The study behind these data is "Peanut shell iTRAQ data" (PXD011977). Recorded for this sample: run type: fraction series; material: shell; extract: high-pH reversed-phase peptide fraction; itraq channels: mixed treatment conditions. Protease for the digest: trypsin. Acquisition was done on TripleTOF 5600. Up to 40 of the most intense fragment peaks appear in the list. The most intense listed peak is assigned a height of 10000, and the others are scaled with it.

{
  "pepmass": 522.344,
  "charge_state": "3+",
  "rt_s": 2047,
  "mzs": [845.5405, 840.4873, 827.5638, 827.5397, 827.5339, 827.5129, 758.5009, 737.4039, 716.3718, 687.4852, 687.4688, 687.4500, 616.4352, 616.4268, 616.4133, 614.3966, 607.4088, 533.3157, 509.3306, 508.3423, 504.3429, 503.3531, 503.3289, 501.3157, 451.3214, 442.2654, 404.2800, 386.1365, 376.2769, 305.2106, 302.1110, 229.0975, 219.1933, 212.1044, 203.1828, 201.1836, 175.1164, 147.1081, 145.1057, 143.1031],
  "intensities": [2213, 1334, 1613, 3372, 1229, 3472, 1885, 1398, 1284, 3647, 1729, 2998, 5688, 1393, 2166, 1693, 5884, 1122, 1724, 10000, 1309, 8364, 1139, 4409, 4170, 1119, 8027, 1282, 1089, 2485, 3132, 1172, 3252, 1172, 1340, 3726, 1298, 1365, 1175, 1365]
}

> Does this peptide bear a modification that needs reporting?
Yes, it bears an iTRAQ 8-plex tag on the N-terminus and an iTRAQ 8-plex tag on K10.

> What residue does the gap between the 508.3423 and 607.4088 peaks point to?
The step is 99.0665; valine (V) has residue mass 99.0684 and matches it.

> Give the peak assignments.
451.32 is y1+ +K(itraq8); 508.34 is y2+ +G; 607.41 is y3+ +V; 404.28 is b1+ +(itraq8)-V; 503.35 is b2+ +V; 616.44 is b3+ +L; 687.47 is b4+ +A; 758.50 is b5+ +A; 845.54 is b6+ +S; 827.53 is b6-H2O+; 305.21 is tag ion

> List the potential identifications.
(itraq8)-VVLAASIVGK(itraq8) - firm

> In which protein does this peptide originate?
Coatomer subunit delta (Ahy_A09g041969, A0A445BEC7), residues 2 to 11; it is shared, with other genes numbering 1.

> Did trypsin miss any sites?
Missed cleavages: none.

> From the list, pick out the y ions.
y1, y2 and y3.

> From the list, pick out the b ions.
b1, b2, b3, b4, b5 and b6.